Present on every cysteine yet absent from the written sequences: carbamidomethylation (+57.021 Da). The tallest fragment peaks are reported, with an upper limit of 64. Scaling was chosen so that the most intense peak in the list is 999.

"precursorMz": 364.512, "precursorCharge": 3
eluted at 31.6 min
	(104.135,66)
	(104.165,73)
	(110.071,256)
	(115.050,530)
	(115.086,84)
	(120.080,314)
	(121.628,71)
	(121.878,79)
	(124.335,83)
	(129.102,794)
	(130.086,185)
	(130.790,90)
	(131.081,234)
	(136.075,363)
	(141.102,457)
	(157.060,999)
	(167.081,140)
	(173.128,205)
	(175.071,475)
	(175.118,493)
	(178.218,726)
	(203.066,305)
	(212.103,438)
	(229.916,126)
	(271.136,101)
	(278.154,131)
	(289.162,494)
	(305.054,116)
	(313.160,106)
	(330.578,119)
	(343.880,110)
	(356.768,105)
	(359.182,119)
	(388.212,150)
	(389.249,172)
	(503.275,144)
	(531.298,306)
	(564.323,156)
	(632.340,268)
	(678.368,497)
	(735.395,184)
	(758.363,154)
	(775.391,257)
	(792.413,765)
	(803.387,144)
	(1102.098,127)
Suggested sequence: SDPNFK[+114.0429]NR - almost certain, 99%
Theoretical neutral mass: 1090.5156 Da
Explained intensity: 32%
Cleavages seen: 6 of 7
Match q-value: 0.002
Source protein: Mitochondrial import receptor subunit TOM20 homolog (TOMM20, Q15388)
Organism: Homo sapiens
Residues whose order the peaks leave open: S1-D2
Interpreted peaks: 120.08: F immonium; 175.07: a(2); 175.12: y(1); 203.07: b(2); 289.16: y(2); 531.30: y(3); 678.37: y(4); 775.39: y(5)-NH3; 792.41: y(5)

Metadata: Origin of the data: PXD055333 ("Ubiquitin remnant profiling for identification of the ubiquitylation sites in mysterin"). The sample was sourced from Homo sapiens. Sample conditions: strain: HEK293T; material: cells; genotype: mysterin ATPase mutant (K2426A/K2775A) overexpression; extract: K-ε-GG ubiquitin remnant peptide enrichment. Digest: trypsin. Instrument: Orbitrap Fusion Lumos, HCD.